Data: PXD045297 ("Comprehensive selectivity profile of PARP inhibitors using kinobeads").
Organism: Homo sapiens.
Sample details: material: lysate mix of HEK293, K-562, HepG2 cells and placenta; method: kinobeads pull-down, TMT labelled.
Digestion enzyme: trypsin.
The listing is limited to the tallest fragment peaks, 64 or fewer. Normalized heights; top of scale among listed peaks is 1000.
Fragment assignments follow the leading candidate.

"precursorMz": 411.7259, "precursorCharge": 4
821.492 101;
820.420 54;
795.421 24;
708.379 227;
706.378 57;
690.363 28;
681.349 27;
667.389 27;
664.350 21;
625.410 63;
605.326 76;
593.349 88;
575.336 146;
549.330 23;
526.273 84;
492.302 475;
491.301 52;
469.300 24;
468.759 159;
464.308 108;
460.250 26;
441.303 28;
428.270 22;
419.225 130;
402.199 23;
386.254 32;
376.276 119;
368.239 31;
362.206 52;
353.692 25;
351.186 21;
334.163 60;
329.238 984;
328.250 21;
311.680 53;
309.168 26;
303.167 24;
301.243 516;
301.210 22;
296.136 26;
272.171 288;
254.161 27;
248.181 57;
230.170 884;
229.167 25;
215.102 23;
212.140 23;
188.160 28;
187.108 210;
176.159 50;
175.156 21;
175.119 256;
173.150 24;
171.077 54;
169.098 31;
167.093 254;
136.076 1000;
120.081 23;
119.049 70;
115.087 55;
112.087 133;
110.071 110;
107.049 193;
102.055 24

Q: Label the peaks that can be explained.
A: 110.071 is imm. H, 112.087 is imm. R-NH3, 136.076 is imm. Y, 175.119 is y1, 187.108 is internal DV-CO, 215.102 is internal DV, 230.170 is intact tag, 254.161 is y2-H2O, 272.171 is y2, 296.136 is internal TH[Carbamidomethyl], 301.243 is a1, 303.167 is y4-NH3++, 311.680 is y4++, 329.238 is b1, 351.186 is y8+++, 353.692 is y5-NH3++, 362.206 is y5++, 419.225 is y6++, 428.270 is y3, 460.250 is y7-NH3++, 464.308 is a2, 468.759 is y7++, 492.302 is b2, 526.273 is y8++, 575.336 is b3-H2O, 593.349 is b3, 605.326 is y4-NH3, 690.363 is b4-H2O, 706.378 is y5-NH3, 708.379 is b4, 820.420 is y6-NH3

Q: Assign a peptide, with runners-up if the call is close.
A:
  [TMT6plex]-VYTDVNTH[Carbamidomethyl]RPR, probability 90%

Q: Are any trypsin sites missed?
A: No missed cleavages.